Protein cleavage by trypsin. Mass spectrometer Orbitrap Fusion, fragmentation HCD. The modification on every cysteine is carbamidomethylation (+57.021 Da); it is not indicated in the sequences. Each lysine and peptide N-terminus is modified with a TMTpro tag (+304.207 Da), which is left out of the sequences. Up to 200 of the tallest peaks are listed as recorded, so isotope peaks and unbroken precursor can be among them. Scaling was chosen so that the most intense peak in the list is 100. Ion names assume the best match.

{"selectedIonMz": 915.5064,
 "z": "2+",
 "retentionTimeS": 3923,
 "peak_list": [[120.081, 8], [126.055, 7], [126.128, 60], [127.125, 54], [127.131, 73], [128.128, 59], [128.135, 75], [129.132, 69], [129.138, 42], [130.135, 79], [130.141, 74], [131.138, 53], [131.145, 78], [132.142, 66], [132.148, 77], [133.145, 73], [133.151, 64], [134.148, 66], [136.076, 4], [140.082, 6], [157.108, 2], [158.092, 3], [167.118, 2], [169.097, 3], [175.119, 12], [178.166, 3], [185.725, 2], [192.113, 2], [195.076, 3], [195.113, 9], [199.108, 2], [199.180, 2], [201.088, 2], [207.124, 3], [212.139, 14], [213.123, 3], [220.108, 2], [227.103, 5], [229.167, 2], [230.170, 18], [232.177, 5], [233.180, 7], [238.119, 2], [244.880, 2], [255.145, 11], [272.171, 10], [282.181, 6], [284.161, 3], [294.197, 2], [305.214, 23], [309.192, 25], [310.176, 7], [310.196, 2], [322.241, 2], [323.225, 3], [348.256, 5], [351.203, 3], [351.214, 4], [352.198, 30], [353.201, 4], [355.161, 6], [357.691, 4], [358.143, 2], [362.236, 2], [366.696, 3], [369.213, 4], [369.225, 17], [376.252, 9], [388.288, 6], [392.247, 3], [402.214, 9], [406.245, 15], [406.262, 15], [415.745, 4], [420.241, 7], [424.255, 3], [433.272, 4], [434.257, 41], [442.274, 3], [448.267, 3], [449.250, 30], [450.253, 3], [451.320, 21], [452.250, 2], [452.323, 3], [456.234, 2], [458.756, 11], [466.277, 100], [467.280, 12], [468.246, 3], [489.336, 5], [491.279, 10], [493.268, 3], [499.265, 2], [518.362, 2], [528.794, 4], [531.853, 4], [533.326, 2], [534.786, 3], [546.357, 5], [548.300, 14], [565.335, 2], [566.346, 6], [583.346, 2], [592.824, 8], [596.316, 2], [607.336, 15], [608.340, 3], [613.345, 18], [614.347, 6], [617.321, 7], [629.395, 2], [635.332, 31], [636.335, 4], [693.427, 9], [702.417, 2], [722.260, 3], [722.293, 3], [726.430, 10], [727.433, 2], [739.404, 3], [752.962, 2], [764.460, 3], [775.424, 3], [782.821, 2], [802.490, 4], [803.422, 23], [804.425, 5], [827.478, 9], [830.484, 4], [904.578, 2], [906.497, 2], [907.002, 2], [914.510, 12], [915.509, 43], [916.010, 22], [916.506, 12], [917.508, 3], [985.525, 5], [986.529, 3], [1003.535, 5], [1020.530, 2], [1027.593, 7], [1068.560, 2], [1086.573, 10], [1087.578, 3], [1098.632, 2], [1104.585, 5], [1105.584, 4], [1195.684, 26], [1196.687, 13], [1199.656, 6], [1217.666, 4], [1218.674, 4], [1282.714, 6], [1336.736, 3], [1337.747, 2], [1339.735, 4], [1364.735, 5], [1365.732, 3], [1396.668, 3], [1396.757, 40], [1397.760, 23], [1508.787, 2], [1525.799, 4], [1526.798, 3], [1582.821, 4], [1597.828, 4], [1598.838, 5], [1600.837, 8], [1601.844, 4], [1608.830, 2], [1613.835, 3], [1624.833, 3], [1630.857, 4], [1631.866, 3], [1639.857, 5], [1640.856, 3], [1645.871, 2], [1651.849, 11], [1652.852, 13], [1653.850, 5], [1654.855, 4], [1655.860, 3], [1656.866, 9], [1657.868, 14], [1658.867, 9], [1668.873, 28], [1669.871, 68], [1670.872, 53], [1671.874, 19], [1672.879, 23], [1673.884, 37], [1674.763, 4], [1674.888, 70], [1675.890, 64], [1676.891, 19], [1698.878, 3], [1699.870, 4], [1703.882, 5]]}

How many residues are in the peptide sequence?
15 residues in total.

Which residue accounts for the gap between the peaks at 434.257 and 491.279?
Here the gap is 57.022, a match for glycine (G) with its residue mass of 57.021.

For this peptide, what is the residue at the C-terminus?
The residue is arginine (R).

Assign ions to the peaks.
y1 (175.119) | y2 (272.171) | y3 (369.225) | y4 (466.277) | y5 (613.345) | y6 (726.430) | y7 (827.478) | y9 (1027.593) | y10 (1098.632) | y11 (1195.684) | y12 (1282.714) | y13 (1339.735) | y14 (1396.757) | b1 (434.257) | b2 (491.279) | b3 (548.300) | b4 (635.332) | b6 (803.422) | b8 (1003.535) | b9 (1104.585) | b10 (1217.666) | b11 (1364.735) | y1-H2O (157.108) | y1-NH3 (158.092) | y2-NH3 (255.145) | y3-H2O (351.214) | y3-NH3 (352.198) | y4-H2O (448.267) | y4-NH3 (449.250) | y5-NH3 (596.316) | b4-H2O (617.321) | b8-H2O (985.525) | b9-H2O (1086.573) | b10-H2O (1199.656) | a1 (406.262) | a4 (607.336) | a6 (775.424) | a11 (1336.736) | p-H2O++ (906.497) | p++ (915.509) | int. PP-CO (167.118) | int. PA (169.097) | int. PP (195.113) | int. PAL (282.181) | int. SPAL (369.213) | int. PALSTL (583.346) | imm(F) (120.081) | tag ion (305.214) | reporter ion (126.128) | reporter ion (127.125) | reporter ion (127.131) | reporter ion (128.128) | reporter ion (128.135) | reporter ion (129.132) | reporter ion (129.138) | reporter ion (130.135) | reporter ion (130.141) | reporter ion (131.138) | reporter ion (131.145) | reporter ion (132.142) | reporter ion (132.148) | reporter ion (133.145) | reporter ion (133.151) | reporter ion (134.148) | y3-NH3 iso1 (353.201) | y4-NH3 iso1 (450.253) | y4 iso1 (467.280) | a4 iso1 (608.340) | y5 iso1 (614.347) | b4 iso1 (636.335) | y6 iso1 (727.433) | b6 iso1 (804.425) | p-H2O++ iso1 (907.002) | p++ iso1 (916.010) | p++ iso2 (916.506) | b8-H2O iso1 (986.529) | b9-H2O iso1 (1087.578) | b9 iso1 (1105.584) | y11 iso1 (1196.687) | b10 iso1 (1218.674) | a11 iso1 (1337.747) | b11 iso1 (1365.732) | y14 iso1 (1397.760)

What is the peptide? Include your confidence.
EGGSPALSTLFPPPR
Conf.: 99%

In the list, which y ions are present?
y1, y2, y3, y4, y5, y6, y7, y9, y10, y11, y12, y13 and y14.

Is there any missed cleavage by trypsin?
Missed cleavages: none.

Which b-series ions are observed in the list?
b1, b2, b3, b4, b6, b8, b9, b10 and b11.

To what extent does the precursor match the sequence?
Computed m/z 915.5077, giving -1.4 ppm error.